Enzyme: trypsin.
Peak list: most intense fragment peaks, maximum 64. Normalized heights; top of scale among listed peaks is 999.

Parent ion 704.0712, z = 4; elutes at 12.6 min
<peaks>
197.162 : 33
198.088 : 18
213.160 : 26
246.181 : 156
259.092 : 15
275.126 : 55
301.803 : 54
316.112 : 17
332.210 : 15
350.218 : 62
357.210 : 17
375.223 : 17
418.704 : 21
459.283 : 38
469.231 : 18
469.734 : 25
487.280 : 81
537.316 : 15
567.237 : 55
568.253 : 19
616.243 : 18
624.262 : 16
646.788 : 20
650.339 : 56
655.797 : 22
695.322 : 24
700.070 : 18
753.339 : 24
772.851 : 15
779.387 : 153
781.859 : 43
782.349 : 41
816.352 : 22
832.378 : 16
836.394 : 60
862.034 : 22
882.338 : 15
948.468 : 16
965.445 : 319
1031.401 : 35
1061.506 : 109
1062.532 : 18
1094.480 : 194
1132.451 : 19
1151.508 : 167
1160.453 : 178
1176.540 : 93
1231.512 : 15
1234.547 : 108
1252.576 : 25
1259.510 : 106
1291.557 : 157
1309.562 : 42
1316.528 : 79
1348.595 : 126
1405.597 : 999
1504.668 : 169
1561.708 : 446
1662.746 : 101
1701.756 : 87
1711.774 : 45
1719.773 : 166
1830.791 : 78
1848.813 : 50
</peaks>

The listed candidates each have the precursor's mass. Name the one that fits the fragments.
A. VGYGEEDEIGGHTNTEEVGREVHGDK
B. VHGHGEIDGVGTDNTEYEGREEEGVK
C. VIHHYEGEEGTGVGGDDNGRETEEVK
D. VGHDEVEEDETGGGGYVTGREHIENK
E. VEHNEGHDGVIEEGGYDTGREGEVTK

(C)

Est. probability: 99%
Fragment matches: b2+ = 213.160 | y2+ = 246.181 | int(EE) = 259.092 | int(HH) = 275.126 | int(EGE) = 316.112 | b3-H2O+ = 332.210 | b3+ = 350.218 | y3-H2O+ = 357.210 | y3+ = 375.223 | b7++ = 418.704 | a4+ = 459.283 | b4+ = 487.280 | b5+ = 650.339 | y15-NH3++ = 772.851 | b6+ = 779.387 | b7+ = 836.394 | b8+ = 965.445 | y9+ = 1061.506 | b9+ = 1094.480 | b10+ = 1151.508 | y10+ = 1176.540 | b11-H2O+ = 1234.547 | b11+ = 1252.576 | y11+ = 1291.557 | b12+ = 1309.562 | y12+ = 1348.595 | y13+ = 1405.597 | y14+ = 1504.668 | y15+ = 1561.708 | y16+ = 1662.746 | y17-H2O+ = 1701.756 | y17+ = 1719.773 | y18-H2O+ = 1830.791 | y18+ = 1848.813